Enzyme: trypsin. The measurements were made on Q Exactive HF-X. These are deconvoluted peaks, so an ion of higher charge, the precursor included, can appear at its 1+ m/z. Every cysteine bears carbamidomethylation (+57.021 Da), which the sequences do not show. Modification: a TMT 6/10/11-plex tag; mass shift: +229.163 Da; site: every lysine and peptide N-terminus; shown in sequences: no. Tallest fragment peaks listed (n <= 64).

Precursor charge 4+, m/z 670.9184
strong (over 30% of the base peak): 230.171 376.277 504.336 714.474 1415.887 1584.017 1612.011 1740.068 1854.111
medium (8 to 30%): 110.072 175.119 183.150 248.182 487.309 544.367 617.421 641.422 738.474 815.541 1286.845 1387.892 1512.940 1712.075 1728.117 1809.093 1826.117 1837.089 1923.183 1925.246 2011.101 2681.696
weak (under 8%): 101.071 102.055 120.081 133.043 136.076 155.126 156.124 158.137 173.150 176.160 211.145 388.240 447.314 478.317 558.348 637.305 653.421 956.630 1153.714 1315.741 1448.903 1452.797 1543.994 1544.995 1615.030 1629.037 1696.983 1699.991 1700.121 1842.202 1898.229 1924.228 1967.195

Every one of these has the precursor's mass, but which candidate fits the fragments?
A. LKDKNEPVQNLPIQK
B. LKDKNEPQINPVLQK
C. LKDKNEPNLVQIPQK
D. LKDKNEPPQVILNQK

A, sequence LKDKNEPVQNLPIQK. In terms of matched b and y ions, the counts are 12 for A, 7 for B, 9 for C and 7 for D.

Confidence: 99%
Fragment matches:
m/z 101.071: Imm-Q
m/z 102.055: Imm-E
m/z 183.150: LP-CO internal
m/z 211.145: LP internal
m/z 230.171: intact tag
m/z 376.277: y1
m/z 487.309: y2-NH3
m/z 504.336: y2
m/z 617.421: y3
m/z 714.474: y4
m/z 815.541: b3
m/z 1286.845: b5
m/z 1387.892: a6
m/z 1415.887: b6
m/z 1512.940: b7
m/z 1584.017: a8
m/z 1612.011: b8
m/z 1712.075: a9
m/z 1740.068: b9
m/z 1826.117: a10
m/z 1837.089: b10-NH3
m/z 1854.111: b10
m/z 1967.195: b11